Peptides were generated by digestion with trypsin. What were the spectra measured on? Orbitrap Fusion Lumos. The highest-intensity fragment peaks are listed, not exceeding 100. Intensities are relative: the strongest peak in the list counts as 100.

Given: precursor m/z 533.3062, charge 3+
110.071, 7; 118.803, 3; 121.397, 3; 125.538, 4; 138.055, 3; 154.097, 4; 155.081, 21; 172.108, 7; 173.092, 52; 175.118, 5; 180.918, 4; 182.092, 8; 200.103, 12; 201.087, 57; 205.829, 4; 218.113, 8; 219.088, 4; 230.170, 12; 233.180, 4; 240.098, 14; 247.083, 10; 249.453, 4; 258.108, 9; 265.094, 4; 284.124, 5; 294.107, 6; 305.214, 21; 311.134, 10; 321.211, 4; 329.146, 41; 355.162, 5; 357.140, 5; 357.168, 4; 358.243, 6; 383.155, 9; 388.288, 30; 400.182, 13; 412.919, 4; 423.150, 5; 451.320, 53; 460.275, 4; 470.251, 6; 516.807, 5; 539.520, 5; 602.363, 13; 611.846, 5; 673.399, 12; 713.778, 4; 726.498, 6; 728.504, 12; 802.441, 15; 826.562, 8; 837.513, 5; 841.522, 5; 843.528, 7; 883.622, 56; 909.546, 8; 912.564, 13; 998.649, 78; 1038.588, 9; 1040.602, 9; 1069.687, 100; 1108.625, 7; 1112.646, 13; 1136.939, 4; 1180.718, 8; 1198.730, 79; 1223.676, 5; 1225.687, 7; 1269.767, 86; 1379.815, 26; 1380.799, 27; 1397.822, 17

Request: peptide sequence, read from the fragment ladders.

Taking the precursor at m/z 533.3062 with its charge of 3+, we get a neutral mass of 1596.897 Da.

y-ion ladder, read starting at the C-terminus, from H2O plus a proton (19.018):
y1 451.320: +432.302 = K(+304.21)
y2 883.622: +432.302 = K(+304.21)
y3 998.649: +115.027 = D
y4 1069.687: +71.038 = A
y5 1198.730: +129.043 = E
y6 1269.767: +71.037 = A
y7 1397.822: +128.055 = Q
Gap from the last y ion to MH+: 200.08 = a gap (could be A + E, in either order)

Series: b; read from: N-terminus; start: a proton (1.007):
b2 201.087: +200.080 = a gap (could be A + E, or C + P, in either order)
b3 329.146: +128.059 = Q
b4 400.182: +71.036 = A

What the steps support is (200.080 Da)QAEADK(+304.21)K(+304.21); they leave the rest open.

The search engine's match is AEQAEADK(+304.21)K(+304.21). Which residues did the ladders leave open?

200.080: AE, 200.080 by calculation
Calculated mass 1596.897 Da; observed 1596.897 Da.

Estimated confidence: almost certain
Peak labels: 451.320 y(1), 883.622 y(2), 998.649 y(3), 1069.687 y(4), 1198.730 y(5), 1269.767 y(6), 1397.822 y(7), 201.087 b(2), 329.146 b(3), 400.182 b(4), 1180.718 y(5)-18, 1379.815 y(7)-18, 1380.799 y(7)-17, 311.134 b(3)-18, 383.155 b(4)-17, 173.092 a(2), 172.108 QA-28 internal, 200.103 QA internal, 240.098 EQ-18 internal, 258.108 EQ internal, 305.214 whole tag